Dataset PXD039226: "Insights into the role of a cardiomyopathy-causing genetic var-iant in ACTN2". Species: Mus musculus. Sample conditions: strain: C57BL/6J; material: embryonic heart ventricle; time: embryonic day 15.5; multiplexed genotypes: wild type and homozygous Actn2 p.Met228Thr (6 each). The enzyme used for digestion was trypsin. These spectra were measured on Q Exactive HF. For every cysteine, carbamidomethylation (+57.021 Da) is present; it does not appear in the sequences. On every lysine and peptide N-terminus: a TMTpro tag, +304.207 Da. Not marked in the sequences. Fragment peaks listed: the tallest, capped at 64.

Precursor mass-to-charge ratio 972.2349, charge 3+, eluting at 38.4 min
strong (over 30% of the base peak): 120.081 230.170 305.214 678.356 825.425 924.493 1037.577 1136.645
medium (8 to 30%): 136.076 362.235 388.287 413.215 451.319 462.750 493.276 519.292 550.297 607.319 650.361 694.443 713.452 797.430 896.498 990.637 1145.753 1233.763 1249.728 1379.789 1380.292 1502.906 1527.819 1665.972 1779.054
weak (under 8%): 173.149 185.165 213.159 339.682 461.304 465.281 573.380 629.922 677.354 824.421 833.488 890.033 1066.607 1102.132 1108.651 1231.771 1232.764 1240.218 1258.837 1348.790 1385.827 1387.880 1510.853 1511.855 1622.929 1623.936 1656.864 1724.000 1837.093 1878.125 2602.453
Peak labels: 713.452 [y3+], 1145.753 [y4+], 573.380 [y4++], 1258.837 [y5+], 629.922 [y5++], 1387.880 [y6+], 694.443 [y6++], 1502.906 [y7+], 1665.972 [y8+], 833.488 [y8++], 1779.054 [y9+], 890.033 [y9++], 1878.125 [y10+], 362.235 [b1+], 493.276 [b2+], 550.297 [b3+], 607.319 [b4+], 678.356 [b5+], 825.425 [b6+], 924.493 [b7+], 1037.577 [b8+], 1136.645 [b9+], 1249.728 [b10+], 1527.819 [b12+], 1656.864 [b13+], 465.281 [a2+], 650.361 [a5+], 797.430 [a6+], 896.498 [a7+], 1108.651 [a9+], 185.165 [VL-CO internal], 213.159 [VL internal], 120.081 [immonium F], 136.076 [immonium Y], 305.214 [intact tag]
Best match: GMGGAFVLVLYDEIKKYV
Probability: 99%
Mass error: -1.1 ppm; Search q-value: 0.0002; From protein: ADP/ATP translocase 1 (Slc25a4, P48962); Position in protein: 281-298; Organism: Mus musculus